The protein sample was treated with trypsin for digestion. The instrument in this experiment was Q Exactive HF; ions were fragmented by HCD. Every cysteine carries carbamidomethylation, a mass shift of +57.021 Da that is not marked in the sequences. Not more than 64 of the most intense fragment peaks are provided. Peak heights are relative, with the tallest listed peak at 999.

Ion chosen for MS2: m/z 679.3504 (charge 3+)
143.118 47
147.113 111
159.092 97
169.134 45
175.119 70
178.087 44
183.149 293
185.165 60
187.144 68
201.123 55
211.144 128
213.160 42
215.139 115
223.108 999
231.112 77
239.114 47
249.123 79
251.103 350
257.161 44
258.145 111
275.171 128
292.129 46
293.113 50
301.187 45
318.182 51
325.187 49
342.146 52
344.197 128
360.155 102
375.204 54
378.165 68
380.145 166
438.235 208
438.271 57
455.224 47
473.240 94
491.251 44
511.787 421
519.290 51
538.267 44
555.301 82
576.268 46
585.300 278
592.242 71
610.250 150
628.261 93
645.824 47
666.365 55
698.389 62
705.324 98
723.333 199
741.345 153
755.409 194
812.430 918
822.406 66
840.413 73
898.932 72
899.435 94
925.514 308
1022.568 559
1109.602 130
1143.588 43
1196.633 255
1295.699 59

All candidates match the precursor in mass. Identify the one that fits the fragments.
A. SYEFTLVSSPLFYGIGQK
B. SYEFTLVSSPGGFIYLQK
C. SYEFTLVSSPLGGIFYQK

C, SYEFTLVSSPLGGIFYQK.

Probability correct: 99%
Peak assignments: 147.113 = y1 | 183.149 = int. PL-CO | 185.165 = int. LV-CO | 187.144 = int. TL-CO | 211.144 = int. PL | 213.160 = int. LV | 215.139 = int. TL | 223.108 = a2 | 231.112 = int. FT-H2O | 249.123 = int. FT | 251.103 = b2 | 257.161 = y2-H2O | 258.145 = y2-NH3 | 275.171 = y2 | 292.129 = int. YQ | 293.113 = int. YE | 318.182 = int. GIF | 325.187 = int. PLGG | 360.155 = int. EFT-H2O | 375.204 = int. GGIF | 378.165 = int. EFT | 380.145 = b3 | 438.235 = y3 | 438.271 = int. PLGGI | 491.251 = int. EFTL | 511.787 = y9++ | 555.301 = y10++ | 585.300 = y4 | 610.250 = b5-H2O | 628.261 = b5 | 698.389 = y5 | 723.333 = b6-H2O | 741.345 = b6 | 755.409 = y6 | 812.430 = y7 | 822.406 = b7-H2O | 840.413 = b7 | 925.514 = y8 | 1022.568 = y9 | 1109.602 = y10 | 1196.633 = y11 | 1295.699 = y12